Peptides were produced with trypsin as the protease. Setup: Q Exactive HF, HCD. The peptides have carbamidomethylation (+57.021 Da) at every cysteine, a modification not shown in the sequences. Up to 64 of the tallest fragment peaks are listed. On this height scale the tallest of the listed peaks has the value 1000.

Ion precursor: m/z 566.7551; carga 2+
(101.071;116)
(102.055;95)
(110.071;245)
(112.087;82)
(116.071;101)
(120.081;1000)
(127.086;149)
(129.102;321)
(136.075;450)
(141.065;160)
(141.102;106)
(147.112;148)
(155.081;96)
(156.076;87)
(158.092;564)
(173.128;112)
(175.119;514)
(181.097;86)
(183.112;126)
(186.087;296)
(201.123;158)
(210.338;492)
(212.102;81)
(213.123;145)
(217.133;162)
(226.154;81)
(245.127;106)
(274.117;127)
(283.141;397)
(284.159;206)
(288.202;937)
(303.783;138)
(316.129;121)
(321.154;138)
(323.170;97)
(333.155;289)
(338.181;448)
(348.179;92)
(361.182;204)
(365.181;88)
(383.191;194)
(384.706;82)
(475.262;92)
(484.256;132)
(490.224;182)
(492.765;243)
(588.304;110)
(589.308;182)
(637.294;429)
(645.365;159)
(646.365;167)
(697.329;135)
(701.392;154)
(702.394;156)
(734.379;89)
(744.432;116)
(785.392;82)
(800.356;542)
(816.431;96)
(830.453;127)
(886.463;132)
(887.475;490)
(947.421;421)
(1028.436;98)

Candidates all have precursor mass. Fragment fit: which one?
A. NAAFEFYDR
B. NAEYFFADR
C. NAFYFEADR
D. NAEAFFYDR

Chosen: C (NAFYFEADR).

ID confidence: 99%
Matched peaks: 175.119 (y1) | 361.182 (y3) | 490.224 (y4) | 637.294 (y5) | 800.356 (y6) | 947.421 (y7) | 186.087 (b2) | 333.155 (b3) | 316.129 (b3-NH3) | 158.092 (a2) | 102.055 (immonium E) | 112.087 (immonium R-NH3) | 120.081 (immonium F) | 136.075 (immonium Y)